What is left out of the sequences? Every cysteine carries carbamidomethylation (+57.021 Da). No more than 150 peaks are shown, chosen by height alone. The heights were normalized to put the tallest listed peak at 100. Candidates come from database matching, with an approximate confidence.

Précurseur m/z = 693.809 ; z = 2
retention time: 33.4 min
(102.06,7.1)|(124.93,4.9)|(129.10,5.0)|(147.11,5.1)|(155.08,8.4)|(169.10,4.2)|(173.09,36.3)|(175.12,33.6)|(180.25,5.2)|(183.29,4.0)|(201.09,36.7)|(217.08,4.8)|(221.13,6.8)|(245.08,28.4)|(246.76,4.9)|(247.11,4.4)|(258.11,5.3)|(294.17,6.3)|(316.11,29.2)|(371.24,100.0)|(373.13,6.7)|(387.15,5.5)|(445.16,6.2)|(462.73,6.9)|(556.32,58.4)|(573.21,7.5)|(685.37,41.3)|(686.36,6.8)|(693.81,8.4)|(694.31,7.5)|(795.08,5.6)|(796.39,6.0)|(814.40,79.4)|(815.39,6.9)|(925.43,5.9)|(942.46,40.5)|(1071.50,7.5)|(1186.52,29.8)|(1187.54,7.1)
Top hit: AEDEQEEGQPVR 0.99
Modifications: none
Elemental formula: C55H87N17O25
Theoretical neutral mass: 1385.6059 Da
Intensity explained: 87%
Order not shown by the fragments: A1-E2, G8-Q9, P10-V11
What each peak is: imm E at 102.06, a2 at 173.09, y1 at 175.12, b2 at 201.09, int. ED-CO at 217.08, int. ED at 245.08, int. EQ at 258.11, b3 at 316.11, y3 at 371.24, int. DEQ at 373.13, int. EQE at 387.15, b4 at 445.16, y8-H2O++ at 462.73, y5 at 556.32, b5 at 573.21, y6 at 685.37, precursor++ at 693.81, precursor++ 13C at 694.31, y7-H2O at 796.39, y7 at 814.40, y8-NH3 at 925.43, y8 at 942.46, y9 at 1071.50, y10 at 1186.52

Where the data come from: Biological source: Homo sapiens. Sample conditions: material: colorectal tissue, microdissected cells (FFPE); clinical group: adenoma. The peptides come from proteins digested with trypsin. The spectra were recorded with HCD fragmentation.